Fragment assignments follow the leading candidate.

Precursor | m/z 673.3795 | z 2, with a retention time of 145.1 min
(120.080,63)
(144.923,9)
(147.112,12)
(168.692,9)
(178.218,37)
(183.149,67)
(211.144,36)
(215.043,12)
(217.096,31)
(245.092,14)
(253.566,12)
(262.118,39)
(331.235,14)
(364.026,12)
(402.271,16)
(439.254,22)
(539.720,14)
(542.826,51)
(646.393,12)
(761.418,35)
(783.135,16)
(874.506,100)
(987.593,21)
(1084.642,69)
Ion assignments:
120.080  immonium F
147.112  y1+
183.149  int PI-CO
211.144  int PI
245.092  b2-NH3+
262.118  b2+
331.235  y3+
402.271  y4+
439.254  int PILD
542.826  y10++
646.393  y6+
761.418  y7+
874.506  y8+
987.593  y9+
1084.642  y10+
Proposed peptide: FNPILDMLAALK
Match confidence: near certain
Mods: none; Precursor error: -2.3 ppm; Share of listed intensity explained: 79%; Bond coverage: 8 of 11; Measured neutral mass: 1344.744 Da; Order not shown by the fragments: F1-N2, M7-L8, A10-L11

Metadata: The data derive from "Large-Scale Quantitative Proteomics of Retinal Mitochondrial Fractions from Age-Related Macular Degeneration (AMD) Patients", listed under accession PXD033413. Organism(s): Homo sapiens. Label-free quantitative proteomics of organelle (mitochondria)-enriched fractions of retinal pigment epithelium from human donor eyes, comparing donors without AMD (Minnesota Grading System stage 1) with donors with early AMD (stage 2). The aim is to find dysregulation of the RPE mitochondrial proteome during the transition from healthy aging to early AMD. Conditions of this sample: material: retinal pigment epithelium, organelle-enriched fraction; clinical group: early AMD (Minnesota Grading System stage 2). The digesting enzyme was trypsin. The measurements were made on Orbitrap Fusion Lumos.